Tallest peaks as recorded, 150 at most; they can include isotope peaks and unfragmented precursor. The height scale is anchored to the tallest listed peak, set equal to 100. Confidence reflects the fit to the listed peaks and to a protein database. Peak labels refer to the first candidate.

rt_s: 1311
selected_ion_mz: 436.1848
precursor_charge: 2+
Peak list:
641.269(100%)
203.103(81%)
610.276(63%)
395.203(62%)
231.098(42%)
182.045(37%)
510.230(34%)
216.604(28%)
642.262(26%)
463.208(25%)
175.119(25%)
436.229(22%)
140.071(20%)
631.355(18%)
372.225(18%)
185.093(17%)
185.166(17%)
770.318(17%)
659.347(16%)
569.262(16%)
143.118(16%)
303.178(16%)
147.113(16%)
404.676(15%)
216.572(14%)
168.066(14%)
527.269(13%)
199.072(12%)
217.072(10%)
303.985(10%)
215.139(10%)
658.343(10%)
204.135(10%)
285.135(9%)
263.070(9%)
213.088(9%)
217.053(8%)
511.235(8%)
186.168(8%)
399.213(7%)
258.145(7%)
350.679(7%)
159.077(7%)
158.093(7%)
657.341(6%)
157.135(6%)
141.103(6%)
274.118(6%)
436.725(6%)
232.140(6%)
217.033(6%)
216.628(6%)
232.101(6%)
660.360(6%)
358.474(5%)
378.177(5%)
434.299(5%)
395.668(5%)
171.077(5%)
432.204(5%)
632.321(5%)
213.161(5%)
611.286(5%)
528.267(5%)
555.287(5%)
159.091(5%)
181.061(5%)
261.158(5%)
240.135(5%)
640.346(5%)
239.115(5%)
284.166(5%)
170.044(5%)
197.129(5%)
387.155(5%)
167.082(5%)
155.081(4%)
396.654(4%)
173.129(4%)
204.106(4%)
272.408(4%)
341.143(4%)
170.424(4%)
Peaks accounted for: 175.119 y1 +R, 395.203 y3 +GY, 510.230 y4 +D, 641.269 y5 +M, 770.318 y6 +E, 231.098 b2 +TE, 158.093 y1-NH3, 378.177 y3-NH3, 213.088 b2-H2O, 203.103 a2, 204.106 a2 isotope, 232.101 b2 isotope, 511.235 y4 isotope
First choice: TEMDGYR
Conf.: high
Calculated mass: 870.3542 Da | Backbone bonds with an ion: 5 of 6 | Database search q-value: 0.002 | Protein: UDP-glucose ceramide glucosyltransferase-like 1 (UGGT2, A0AAA9RVW3) | Observed mass: 870.355 Da | Stretches of unproven order: G5-Y6

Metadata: The sample was sourced from Bos taurus. Experimental condition: material: testes parenchyma. Protein cleavage by trypsin. The instrument in this experiment was Q Exactive; ions were fragmented by HCD.